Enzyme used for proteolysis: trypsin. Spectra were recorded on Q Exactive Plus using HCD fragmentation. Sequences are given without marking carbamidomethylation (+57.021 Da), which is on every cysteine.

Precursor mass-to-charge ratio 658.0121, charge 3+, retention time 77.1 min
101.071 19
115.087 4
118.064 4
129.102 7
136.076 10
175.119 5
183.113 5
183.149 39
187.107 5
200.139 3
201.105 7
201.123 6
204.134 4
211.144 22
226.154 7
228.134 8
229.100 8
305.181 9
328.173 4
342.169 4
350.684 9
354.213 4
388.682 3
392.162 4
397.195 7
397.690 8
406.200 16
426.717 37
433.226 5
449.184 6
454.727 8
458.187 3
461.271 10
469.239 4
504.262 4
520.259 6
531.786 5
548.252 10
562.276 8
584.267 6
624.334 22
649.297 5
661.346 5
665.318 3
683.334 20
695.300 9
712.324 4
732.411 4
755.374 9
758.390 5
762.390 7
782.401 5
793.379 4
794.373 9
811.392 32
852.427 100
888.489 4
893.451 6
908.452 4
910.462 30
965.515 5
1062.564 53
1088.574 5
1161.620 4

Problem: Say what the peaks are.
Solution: 204.134 = y(2) +GK | 305.181 = y(3) +T | 461.271 = y(5) +GV | 624.334 = y(6) +Y | 755.374 = y(7) +M | 852.427 = y(8) +P | 426.717 = y(8)++ | 965.515 = y(9) +L | 1062.564 = y(10) +P | 531.786 = y(10)++ | 226.154 = b(2) +PK | 354.213 = b(3) +Q | 469.239 = b(4) +D | 584.267 = b(5) +D | 683.334 = b(6) +V | 342.169 = b(6)++ | 811.392 = b(7) +Q | 406.200 = b(7)++ | 910.462 = b(8) +V | 504.262 = b(9)++ +P | 129.102 = y(1)-H2O | 187.107 = y(2)-NH3 | 665.318 = b(6)-H2O | 793.379 = b(7)-H2O | 794.373 = b(7)-NH3 | 397.195 = b(7)-H2O++ | 397.690 = b(7)-NH3++ | 183.113 = internal VT-H2O | 183.149 = internal PL-CO | 200.139 = internal VQ-CO | 201.105 = internal PM-CO | 201.123 = internal VT | 211.144 = internal PL | 228.134 = internal VQ | 229.100 = internal PM | 392.162 = internal PMY | 449.184 = internal PMYG | 458.187 = internal QDDV | 548.252 = internal PMYGV | 649.297 = internal PMYGVT | 101.071 = immonium Q | 136.076 = immonium Y

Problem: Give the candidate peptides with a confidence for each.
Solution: {"PKQDDVQVPLPMYGVTGK": "99%"}

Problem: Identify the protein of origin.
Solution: Uncharacterized protein (AXG93_4280s1090, A0A176WLM3), residues 47 to 64; the same sequence is also encoded elsewhere (other genes: 1).